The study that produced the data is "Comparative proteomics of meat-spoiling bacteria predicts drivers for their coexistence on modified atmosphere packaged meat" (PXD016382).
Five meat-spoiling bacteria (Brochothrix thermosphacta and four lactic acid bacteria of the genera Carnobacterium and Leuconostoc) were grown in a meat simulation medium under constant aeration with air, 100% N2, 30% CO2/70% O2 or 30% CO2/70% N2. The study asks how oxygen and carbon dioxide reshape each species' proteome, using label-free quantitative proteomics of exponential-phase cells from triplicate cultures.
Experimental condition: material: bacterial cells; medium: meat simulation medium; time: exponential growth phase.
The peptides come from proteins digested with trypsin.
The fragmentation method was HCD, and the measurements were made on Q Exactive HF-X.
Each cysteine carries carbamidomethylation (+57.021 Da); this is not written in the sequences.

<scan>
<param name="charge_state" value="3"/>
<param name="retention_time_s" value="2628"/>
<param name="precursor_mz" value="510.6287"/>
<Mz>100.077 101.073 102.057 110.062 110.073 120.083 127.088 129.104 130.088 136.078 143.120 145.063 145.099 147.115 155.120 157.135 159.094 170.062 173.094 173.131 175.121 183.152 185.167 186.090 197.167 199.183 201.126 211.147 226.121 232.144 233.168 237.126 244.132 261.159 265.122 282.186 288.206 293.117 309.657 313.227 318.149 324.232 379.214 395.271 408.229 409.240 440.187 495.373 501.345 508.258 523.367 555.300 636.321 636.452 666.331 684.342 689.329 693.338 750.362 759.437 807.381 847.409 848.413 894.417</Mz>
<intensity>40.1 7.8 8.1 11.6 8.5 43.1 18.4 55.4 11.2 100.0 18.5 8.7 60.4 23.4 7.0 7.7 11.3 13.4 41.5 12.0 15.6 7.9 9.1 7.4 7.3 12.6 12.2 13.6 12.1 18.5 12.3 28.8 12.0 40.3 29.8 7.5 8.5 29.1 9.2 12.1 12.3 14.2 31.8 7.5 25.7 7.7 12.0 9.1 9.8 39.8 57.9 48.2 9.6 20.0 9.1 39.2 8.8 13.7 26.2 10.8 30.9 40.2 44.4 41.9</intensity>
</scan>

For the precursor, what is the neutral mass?
In daltons, 1528.864, from (m/z − 1.00728) × 3.

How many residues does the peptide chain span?
Length: 15 residues.

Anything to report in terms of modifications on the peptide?
None to report.

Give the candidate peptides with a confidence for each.
#1 KIAPLLSGGGQEFGR (0.99)

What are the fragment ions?
101.073 (imm(Q)), 102.057 (imm(E)), 120.083 (imm(F)), 175.121 (y1), 232.144 (y2), 282.186 (int(IAP)), 309.657 (y5-H2O(2+)), 313.227 (b3), 324.232 (int(PLL)), 379.214 (y3), 395.271 (int(IAPL)), 495.373 (a5), 508.258 (y4), 523.367 (b5), 636.321 (y5), 636.452 (b6), 693.338 (y6), 750.362 (y7), 807.381 (y8), 894.417 (y9)
Further peaks fit a co-eluting peptide: ATYEFFNK, charge 2, m/z 510.25; its peaks: 147.115 (y1), 173.094 (b2), 261.159 (y2), 408.229 (y3), 555.300 (y4), 684.342 (y5), 847.409 (y6)